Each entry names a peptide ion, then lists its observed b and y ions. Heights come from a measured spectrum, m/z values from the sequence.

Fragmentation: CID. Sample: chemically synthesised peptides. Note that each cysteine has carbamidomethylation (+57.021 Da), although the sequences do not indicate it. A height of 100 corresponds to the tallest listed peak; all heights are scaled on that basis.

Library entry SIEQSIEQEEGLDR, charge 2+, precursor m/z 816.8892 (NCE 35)
290.1459/8% <y2>
330.1660/5% <b3>
403.2299/8% <y3>
458.2245/5% <b4>
460.2514/34% <y4>
545.2566/8% <b5>
588.2806/5% <y10++>
589.2940/26% <y5>
652.3099/47% <y11++>
658.3406/13% <b6>
716.8312/37% <y12++>
718.3366/39% <y6>
787.3832/13% <b7>
846.3952/32% <y7>
915.4418/8% <b8>
975.4378/100% <y8>
1044.4844/13% <b9>
1088.5219/26% <y9>
1173.5270/21% <b10>
1175.5538/42% <y10>
1230.5485/5% <b11>
1303.6124/11% <y11>
1343.6326/16% <b12>
1432.6550/3% <y12>
1458.6594/8% <b13>

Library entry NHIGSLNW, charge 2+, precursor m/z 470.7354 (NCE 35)
205.0972/40% <y1>
252.1091/8% <b2>
319.1401/24% <y2>
365.1932/5% <b3>
368.6905/5% <b7++>
413.7140/2% <y7++>
422.2146/3% <b4>
432.2242/6% <y3>
509.2467/7% <b5>
519.2562/2% <y4>
576.2776/3% <y5>
622.3307/25% <b6>
689.3617/9% <y6>
736.3737/100% <b7>

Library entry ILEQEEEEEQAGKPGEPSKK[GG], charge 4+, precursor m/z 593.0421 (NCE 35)
227.1754/5% <b2>
261.1557/2% <y1>
287.1714/13% <y4++>
351.6927/2% <y5++>
356.2180/5% <b3>
371.5401/3% <y10+++>
389.2507/2% <y2>
414.2263/16% <y11+++>
428.7298/9% <y7++>
457.2405/5% <y12+++>
476.2827/3% <y3>
484.2766/11% <b4>
492.7773/8% <y8++>
521.2880/100% <y9++>
543.2689/7% <y14+++>
556.8066/59% <y10++>
573.3355/30% <y4>
586.2831/4% <y15+++>
613.3192/11% <b5>
620.8359/45% <y11++>
671.9835/5% <y17+++>
685.3572/19% <y12++>
702.3781/5% <y5>
703.6710/7% <b19+++>
714.9977/17% <y18+++>
742.3618/16% <b6>
749.8784/5% <y13++>
752.6924/26% <y19+++>
757.3545/2% <b13++>
759.3995/3% <y6>
805.8809/2% <b14++>
814.3997/2% <y14++>
834.3916/1% <b15++>
856.4523/3% <y7>
871.4044/15% <b7>
898.9129/4% <b16++>
1000.4470/16% <b8>
1129.4895/3% <b9>
1257.5481/1% <b10>

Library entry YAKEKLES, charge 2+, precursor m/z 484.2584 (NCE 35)
235.1077/23% <b2>
303.1607/3% <y5++>
310.6738/2% <b5++>
363.2027/2% <b3>
367.2158/55% <b6++>
402.7267/16% <y7++>
431.7371/100% <b7++>
476.2715/86% <y4>
492.2453/19% <b4>
605.3141/22% <y5>
620.3402/12% <b5>
733.4091/49% <y6>
804.4462/9% <y7>
862.4669/7% <b7>

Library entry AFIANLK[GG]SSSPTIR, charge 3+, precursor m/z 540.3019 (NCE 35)
219.1128/19% <b2>
243.6554/7% <y4++>
287.1714/6% <y5++>
288.2030/1% <y2>
330.6874/2% <y6++>
332.1969/10% <b3>
374.2034/3% <y7++>
389.2507/2% <y3>
403.2340/6% <b4>
436.7531/8% <b7++>
480.2691/3% <b8++>
486.3035/43% <y4>
495.2724/10% <y8++>
517.2769/10% <b5>
523.7851/4% <b9++>
551.8144/6% <y9++>
567.3011/10% <b10++>
573.3355/12% <y5>
608.8359/16% <y10++>
615.8275/1% <b11++>
630.3610/7% <b6>
644.3544/68% <y11++>
660.3675/8% <y6>
666.3513/1% <b12++>
700.8964/100% <y12++>
747.3995/23% <y7>
774.4307/3% <y13++>
872.4988/4% <b7>
1046.5629/1% <b9>

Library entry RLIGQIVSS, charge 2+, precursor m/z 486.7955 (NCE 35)
193.0819/38% <y2>
270.1924/2% <b2>
284.6819/1% <b5++>
292.1503/10% <y3>
341.2239/8% <b6++>
383.2765/6% <b3>
390.7581/60% <b7++>
405.2344/9% <y4>
434.2742/100% <b8++>
440.2980/2% <b4>
568.3566/18% <b5>
590.3144/4% <y6>
681.4406/41% <b6>
703.3985/2% <y7>
780.5090/97% <b7>
867.5411/7% <b8>

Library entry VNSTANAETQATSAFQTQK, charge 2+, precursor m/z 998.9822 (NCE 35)
376.2191/10% <y3>
473.2354/2% <b5>
504.2776/14% <y4>
587.2784/3% <b6>
605.8068/2% <y11++>
651.3461/26% <y5>
658.3155/5% <b7>
670.3281/1% <y12++>
722.3832/19% <y6>
762.8681/2% <y14++>
787.3581/8% <b8>
798.3867/3% <y15++>
809.4152/40% <y7>
848.9105/3% <y16++>
888.4058/5% <b9>
892.4265/15% <y17++>
910.4629/39% <y8>
949.4479/4% <y18++>
981.5000/100% <y9>
1016.4644/5% <b10>
1087.5015/9% <b11>
1109.5586/23% <y10>
1188.5491/8% <b12>
1210.6062/45% <y11>
1275.5812/4% <b13>
1339.6488/32% <y12>
1346.6183/5% <b14>
1410.6859/16% <y13>
1493.6866/7% <b15>
1524.7289/18% <y14>
1595.7660/5% <y15>
1621.7452/5% <b16>
1696.8137/1% <y16>
1722.7930/2% <b17>
1850.8516/2% <b18>

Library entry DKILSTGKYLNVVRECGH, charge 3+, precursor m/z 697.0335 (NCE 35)
213.0982/1% <y2>
244.1292/5% <b2>
329.6399/2% <y5++>
357.2133/9% <b3>
358.2029/2% <b7++>
373.1289/2% <y3>
470.2973/8% <b4>
485.7298/3% <y8++>
502.1714/2% <y4>
503.7820/2% <b9++>
542.2719/4% <y9++>
557.3293/6% <b5>
560.3240/2% <b10++>
617.3455/3% <b11++>
623.8035/7% <y10++>
658.2726/28% <y5>
666.8797/6% <b12++>
687.8510/23% <y11++>
715.3985/3% <b7>
716.4139/12% <b13++>
757.3410/10% <y6>
766.8856/15% <y13++>
794.4645/2% <b14++>
810.4016/52% <y14++>
843.4935/3% <b8>
856.4094/5% <y7>
858.9858/9% <b15++>
866.9436/100% <y15++>
923.4857/62% <y16++>
939.0011/3% <b16++>
967.5118/19% <b17++>
970.4523/6% <y8>
1083.5364/2% <y9>
1246.5997/3% <y10>

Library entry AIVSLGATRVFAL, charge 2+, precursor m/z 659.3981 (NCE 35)
203.1390/11% <y2>
284.1969/2% <b3>
350.2074/23% <y3>
371.2289/1% <b4>
435.2638/11% <b9++>
449.2758/15% <y4>
484.3130/21% <b5>
541.3344/3% <b6>
558.3322/58% <b11++>
567.3375/5% <y11++>
593.8508/100% <b12++>
605.3770/12% <y5>
612.3715/5% <b7>
706.4246/9% <y6>
713.4192/4% <b8>
777.4617/7% <y7>
834.4832/38% <y8>
869.5203/32% <b9>
947.5673/3% <y9>
968.5887/93% <b10>
1034.5994/5% <y10>
1115.6571/58% <b11>
1133.6677/2% <y11>
1186.6942/4% <b12>

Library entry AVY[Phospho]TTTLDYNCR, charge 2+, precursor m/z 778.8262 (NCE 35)
335.1496/6% <y2>
414.1425/18% <b3>
449.1925/18% <y3>
471.2109/2% <y7++>
515.1901/10% <b4>
572.2586/3% <y9++>
612.2559/26% <y4>
616.2378/9% <b5>
693.7734/49% <y10++>
717.2855/15% <b6>
727.2828/100% <y5>
743.3076/15% <y11++>
830.3696/24% <b7>
840.3669/35% <y6>
941.4146/31% <y7>
945.3965/14% <b8>
1042.4623/19% <y8>
1108.4598/7% <b9>
1143.5099/24% <y9>
1222.5028/4% <b10>
1382.5334/3% <b11>
1386.5396/6% <y10>

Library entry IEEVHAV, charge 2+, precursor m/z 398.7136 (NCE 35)
118.0863/2% <y1>
189.1234/2% <y2>
243.1339/56% <b2>
304.6556/2% <b5++>
326.1823/9% <y3>
340.1741/11% <b6++>
342.1716/2% <y6++>
372.1765/7% <b3>
425.2507/11% <y4>
471.2449/2% <b4>
554.2933/100% <y5>
608.3038/4% <b5>
679.3409/4% <b6>
683.3359/19% <y6>

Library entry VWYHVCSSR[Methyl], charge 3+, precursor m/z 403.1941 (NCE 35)
286.1550/19% <b2>
311.6525/4% <y5++>
363.1987/2% <y3>
380.1819/6% <y6++>
461.7136/100% <y7++>
523.2293/3% <y4>
554.7533/38% <y8++>
586.2772/2% <b4>
622.2977/4% <y5>

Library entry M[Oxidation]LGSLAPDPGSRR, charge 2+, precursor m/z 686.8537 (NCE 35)
261.1267/2% <b2>
331.2201/3% <y2>
405.1802/2% <b4>
428.2252/1% <y8++>
518.2643/4% <b5>
556.7940/2% <y11++>
572.3263/100% <y5>
589.3014/16% <b6>
613.3360/2% <y12++>
801.3811/31% <b8>
898.4339/1% <b9>

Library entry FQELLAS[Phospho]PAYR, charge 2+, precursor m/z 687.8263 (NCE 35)
276.1343/42% <b2>
338.1823/15% <y2>
372.6574/3% <y6++>
405.1768/28% <b3>
409.2194/20% <y3>
429.1995/66% <y7++>
485.7415/10% <y8++>
506.2722/68% <y4>
518.2609/38% <b4>
550.2628/6% <y9++>
614.2921/20% <y10++>
631.3450/63% <b5>
673.2705/78% <y5>
702.3821/18% <b6>
744.3076/100% <y6>
857.3917/70% <y7>
869.3804/3% <b7>
970.4758/31% <y8>
1037.4703/2% <b9>
1099.5183/33% <y9>
1200.5337/5% <b10>
1227.5769/2% <y10>